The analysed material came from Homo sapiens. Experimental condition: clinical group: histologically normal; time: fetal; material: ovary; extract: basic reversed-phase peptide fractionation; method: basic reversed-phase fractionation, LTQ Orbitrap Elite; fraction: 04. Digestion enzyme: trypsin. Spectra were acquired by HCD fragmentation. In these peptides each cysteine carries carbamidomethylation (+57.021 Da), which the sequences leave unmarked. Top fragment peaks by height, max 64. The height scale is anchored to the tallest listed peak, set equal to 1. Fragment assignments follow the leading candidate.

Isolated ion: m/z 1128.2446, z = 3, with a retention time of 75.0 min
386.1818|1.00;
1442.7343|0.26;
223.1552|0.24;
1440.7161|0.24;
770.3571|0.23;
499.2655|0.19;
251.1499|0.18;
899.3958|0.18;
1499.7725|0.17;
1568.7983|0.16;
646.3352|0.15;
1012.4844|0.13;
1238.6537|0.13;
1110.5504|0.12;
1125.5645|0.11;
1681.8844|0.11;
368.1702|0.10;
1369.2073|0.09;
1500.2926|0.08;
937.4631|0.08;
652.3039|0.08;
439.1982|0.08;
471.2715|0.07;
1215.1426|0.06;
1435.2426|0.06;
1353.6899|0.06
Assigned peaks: b(3) = 386.1818, y(25)++ = 1442.7343, HI-CO internal = 223.1552, y(12) = 1440.7161, y(6) = 770.3571, b(4) = 499.2655, HI internal = 251.1499, y(7) = 899.3958, y(13) = 1568.7983, b(5) = 646.3352, y(8) = 1012.4844, y(10) = 1238.6537, y(20)++ = 1110.5504, y(9) = 1125.5645, y(14) = 1681.8844, b(3)-H2O = 368.1702, y(24)++ = 1369.2073, b(7) = 937.4631, FYQ internal = 439.1982, a(4) = 471.2715, y(22)-NH3++ = 1215.1426, y(11) = 1353.6899
Suggested sequence: TFHIFYQLLSGAGEHLKSDLLLEGFNNYR (prob. 99%)
Formula: C157H232N40O44
Precursor error: -0.8 ppm
Bond coverage: 14 of 28
Protein: Myosin-10 (MYH10, P35580)
Location: 280-308
Organism: Homo sapiens
Precursor neutral mass: 3381.712 Da
Order not fixed by the main ion series: T1-H3, Y6-Q7, S10-H15, G24-R29